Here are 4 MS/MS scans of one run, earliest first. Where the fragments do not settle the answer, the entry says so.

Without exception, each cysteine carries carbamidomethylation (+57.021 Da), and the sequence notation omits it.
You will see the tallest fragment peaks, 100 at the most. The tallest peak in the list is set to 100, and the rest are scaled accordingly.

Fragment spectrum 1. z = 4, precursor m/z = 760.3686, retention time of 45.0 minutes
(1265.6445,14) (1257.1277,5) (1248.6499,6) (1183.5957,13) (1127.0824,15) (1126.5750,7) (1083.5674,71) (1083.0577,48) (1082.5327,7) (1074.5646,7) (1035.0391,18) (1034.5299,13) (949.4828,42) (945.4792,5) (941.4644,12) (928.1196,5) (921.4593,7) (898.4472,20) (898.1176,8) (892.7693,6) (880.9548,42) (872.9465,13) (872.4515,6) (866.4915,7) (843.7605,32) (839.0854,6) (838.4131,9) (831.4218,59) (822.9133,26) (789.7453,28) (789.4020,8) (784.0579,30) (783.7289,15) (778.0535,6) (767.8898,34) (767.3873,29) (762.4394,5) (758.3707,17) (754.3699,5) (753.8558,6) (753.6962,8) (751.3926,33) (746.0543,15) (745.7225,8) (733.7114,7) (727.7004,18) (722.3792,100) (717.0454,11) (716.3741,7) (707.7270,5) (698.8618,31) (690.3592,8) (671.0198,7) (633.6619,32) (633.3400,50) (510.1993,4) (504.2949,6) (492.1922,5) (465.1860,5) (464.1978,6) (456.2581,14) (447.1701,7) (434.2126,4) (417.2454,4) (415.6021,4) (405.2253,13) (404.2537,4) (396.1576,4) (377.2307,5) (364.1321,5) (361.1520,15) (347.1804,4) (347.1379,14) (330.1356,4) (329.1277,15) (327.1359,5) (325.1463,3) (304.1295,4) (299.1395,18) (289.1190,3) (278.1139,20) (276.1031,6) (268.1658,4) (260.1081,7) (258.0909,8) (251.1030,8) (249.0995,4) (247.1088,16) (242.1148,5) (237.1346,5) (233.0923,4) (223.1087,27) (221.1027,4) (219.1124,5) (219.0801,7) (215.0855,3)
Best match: AGMSYYNSPGLHVQHMGTSHGITRPSPR - 0.99
Modifications: none
Chemical formula: C130H200N42O39S2
From protein: Coiled-coil domain-containing protein 6 (CCDC6, Q16204)
Species: Homo sapiens
Observed mass: 3037.445 Da
Residues whose order the peaks leave open: A1-M3, G17-R24, P25-R28
Peak annotations: 456.2581 y4 | 633.3400 y12++ | 698.8618 y13++ +M | 767.3873 y14++ +H | 831.4218 y15++ +Q | 880.9548 y16++ +V | 949.4828 y17++ +H | 671.0198 y18+++ +L | 1034.5299 y19++ +G | 1083.0577 y20++ +P | 722.3792 y20+++ | 1126.5750 y21++ +S | 751.3926 y21+++ | 1183.5957 y22++ +N | 789.4020 y22+++ | 843.7605 y23+++ +Y | 898.1176 y24+++ +Y | 260.1081 b3 +AGM | 347.1379 b4 +S | 510.1993 b5 +Y | 866.4915 y8-NH3 | 1248.6499 y12-NH3 | 690.3592 y13-NH3++ | 758.3707 y14-H2O++ | 822.9133 y15-NH3++ | 872.4515 y16-NH3++ | 1074.5646 y20-NH3++ | 329.1277 b4-H2O | 492.1922 b5-H2O | 219.0801 MS internal | 223.1087 SY-CO internal | 233.0923 SY-H2O internal | 237.1346 HV internal | 242.1148 SPG internal | 251.1030 SY internal | 258.0909 GMS-H2O internal | 268.1658 PGL internal | 276.1031 GMS internal | 278.1139 YN internal | 299.1395 YY-CO internal | 327.1359 YY internal | 405.2253 PGLH internal | 504.2949 PGLHV internal | 767.8898 y14++ iso1 | 898.4472 y24+++ iso1 | 1035.0391 y19++ iso1 | 1083.5674 y20++ iso1 | 1127.0824 y21++ iso1

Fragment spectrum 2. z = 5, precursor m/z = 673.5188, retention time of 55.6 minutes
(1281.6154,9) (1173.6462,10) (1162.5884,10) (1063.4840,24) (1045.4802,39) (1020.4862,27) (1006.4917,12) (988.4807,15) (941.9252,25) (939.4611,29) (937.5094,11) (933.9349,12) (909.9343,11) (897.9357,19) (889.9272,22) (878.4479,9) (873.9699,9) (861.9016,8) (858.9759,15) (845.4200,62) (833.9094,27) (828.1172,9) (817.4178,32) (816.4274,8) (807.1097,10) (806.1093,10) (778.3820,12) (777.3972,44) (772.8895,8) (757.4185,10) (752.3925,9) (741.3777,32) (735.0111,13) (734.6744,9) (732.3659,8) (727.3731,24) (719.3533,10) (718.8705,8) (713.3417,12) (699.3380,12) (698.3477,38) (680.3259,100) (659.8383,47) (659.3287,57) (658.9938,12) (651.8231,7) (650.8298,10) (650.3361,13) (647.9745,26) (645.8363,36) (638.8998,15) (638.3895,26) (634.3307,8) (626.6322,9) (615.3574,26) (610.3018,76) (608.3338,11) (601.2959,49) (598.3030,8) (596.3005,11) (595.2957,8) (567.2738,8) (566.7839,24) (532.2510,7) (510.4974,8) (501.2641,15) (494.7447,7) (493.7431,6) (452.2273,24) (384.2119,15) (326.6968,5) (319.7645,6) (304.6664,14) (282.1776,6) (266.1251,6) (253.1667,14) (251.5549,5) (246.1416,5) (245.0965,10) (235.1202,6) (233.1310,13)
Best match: RLRPEDSFMSVYPM[Oxidation]QTEHHQTPLDYNR - 0.55; or LRPEDSFMSVYPM[Oxidation]QTEHHQTPLDYNRR - 0.30
Another sequence also explains some of the peaks.
Observed mass: 3362.558 Da
Peak annotations, taking the likeliest candidate: 452.2273 y3 +YNR | 680.3259 y5 +LD | 777.3972 y6 +P | 878.4479 y7 +T | 1006.4917 y8 +Q | 941.9252 y15++ | 326.6968 b5++ | 384.2119 b6++ +D | 501.2641 b8++ +SF | 566.7839 b9++ +M | 610.3018 b10++ +S | 659.8383 b11++ +V | 741.3777 b12++ +Y | 988.4807 y8-H2O | 494.7447 y8-H2O++ | 909.9343 y15-CH4SO++ | 253.1667 b2-NH3 | 601.2959 b10-H2O++ | 650.8298 b11-H2O++ | 732.3659 b12-H2O++

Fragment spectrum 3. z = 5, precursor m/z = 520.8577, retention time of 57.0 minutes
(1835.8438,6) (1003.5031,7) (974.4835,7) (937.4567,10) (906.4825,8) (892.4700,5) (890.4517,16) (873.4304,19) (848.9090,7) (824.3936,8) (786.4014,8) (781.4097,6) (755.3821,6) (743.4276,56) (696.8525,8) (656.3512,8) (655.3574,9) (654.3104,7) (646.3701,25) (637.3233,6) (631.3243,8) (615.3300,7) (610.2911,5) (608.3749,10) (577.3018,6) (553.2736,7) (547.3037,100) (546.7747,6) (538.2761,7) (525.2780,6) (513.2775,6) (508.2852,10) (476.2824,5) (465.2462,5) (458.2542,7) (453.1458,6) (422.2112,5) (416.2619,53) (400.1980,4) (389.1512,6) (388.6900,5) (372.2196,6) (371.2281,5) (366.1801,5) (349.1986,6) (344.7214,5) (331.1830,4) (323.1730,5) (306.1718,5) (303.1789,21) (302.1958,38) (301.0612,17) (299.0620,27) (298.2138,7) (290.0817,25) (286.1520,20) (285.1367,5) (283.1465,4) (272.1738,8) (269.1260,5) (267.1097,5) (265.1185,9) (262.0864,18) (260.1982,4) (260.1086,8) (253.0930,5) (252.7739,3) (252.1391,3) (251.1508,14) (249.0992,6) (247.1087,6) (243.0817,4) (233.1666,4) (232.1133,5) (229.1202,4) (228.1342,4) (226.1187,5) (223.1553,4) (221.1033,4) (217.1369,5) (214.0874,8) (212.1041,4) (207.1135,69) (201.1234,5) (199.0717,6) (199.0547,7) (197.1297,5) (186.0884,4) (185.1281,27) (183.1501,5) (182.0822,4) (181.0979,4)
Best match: VCEYVDHLHEHFKYPVMIQR - 0.90
Modifications: only the fixed ones
Chemical formula: C118H174N32O31S2
From protein: Mitochondrial enolase superfamily member 1 (ENOSF1, Q7L5Y1)
Species: Homo sapiens
Observed mass: 2599.252 Da
Residues whose order the peaks leave open: V1-C2, Y4-K13, Q19-R20
Peak annotations: 303.1789 y2 +QR | 416.2619 y3 +I | 547.3037 y4 +M | 646.3701 y5 +V | 743.4276 y6 +P | 372.2196 y6++ | 906.4825 y7 +Y | 260.1086 b2 +VC | 389.1512 b3 +E | 286.1520 y2-NH3 | 232.1133 a2 | 366.1801 DHL internal | 453.1458 CEY internal | 465.2462 VDHL internal

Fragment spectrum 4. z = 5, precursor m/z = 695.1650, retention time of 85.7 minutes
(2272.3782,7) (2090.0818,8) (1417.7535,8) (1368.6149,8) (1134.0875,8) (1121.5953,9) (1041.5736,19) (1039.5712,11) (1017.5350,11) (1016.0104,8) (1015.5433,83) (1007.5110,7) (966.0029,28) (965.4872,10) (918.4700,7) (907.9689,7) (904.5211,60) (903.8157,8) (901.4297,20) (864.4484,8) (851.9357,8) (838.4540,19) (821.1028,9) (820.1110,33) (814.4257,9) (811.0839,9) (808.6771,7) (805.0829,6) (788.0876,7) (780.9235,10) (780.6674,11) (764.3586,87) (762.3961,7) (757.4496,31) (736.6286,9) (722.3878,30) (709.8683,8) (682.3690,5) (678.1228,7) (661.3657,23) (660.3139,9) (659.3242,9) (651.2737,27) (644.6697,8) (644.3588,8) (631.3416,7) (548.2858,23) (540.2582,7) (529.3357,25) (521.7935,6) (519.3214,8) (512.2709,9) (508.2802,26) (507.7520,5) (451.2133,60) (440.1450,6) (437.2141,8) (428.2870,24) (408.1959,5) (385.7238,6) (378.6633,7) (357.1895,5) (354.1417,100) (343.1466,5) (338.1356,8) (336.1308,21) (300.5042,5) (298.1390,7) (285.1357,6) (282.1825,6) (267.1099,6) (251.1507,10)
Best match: SHEPEAIHIPHRKPQGVDPASFHFLDTPIAK - 0.90
Modifications: none
Chemical formula: C158H239N45O44
From protein: Protein naked cuticle homolog 1 (NKD1, Q969G9)
Species: Homo sapiens
Observed mass: 3470.789 Da
Residues whose order the peaks leave open: S1-E3, P4-A6, P10-G16, V17-D18, P19-F22, P28-K31
Peak annotations: 428.2870 y4 | 529.3357 y5 +T | 644.3588 y6 +D | 757.4496 y7 +L | 904.5211 y8 +F | 1041.5736 y9 +H | 722.3878 y13++ | 820.1110 y22+++ | 354.1417 b3 +SHE | 651.2737 b6 +PEA | 764.3586 b7 +I | 901.4297 b8 +H | 451.2133 b8++ | 507.7520 b9++ +I | 907.9689 b16++ | 811.0839 b22+++ | 336.1308 b3-H2O | 251.1507 IH internal | 267.1099 HE internal | 282.1825 PIA internal | 285.1357 FH internal | 298.1390 PEA internal | 540.2582 PASFH internal | 548.2858 PEAIH internal | 661.3657 PEAIHI internal

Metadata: Derived from Homo sapiens. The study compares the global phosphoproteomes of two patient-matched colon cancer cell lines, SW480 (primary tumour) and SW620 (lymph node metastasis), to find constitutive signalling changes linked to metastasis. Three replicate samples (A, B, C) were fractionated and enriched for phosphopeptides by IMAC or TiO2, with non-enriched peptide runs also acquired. Conditions of this sample: material: cultured colon cancer cells; method: Q Exactive LC-MS/MS. The protease here was trypsin. Acquired with HCD fragmentation.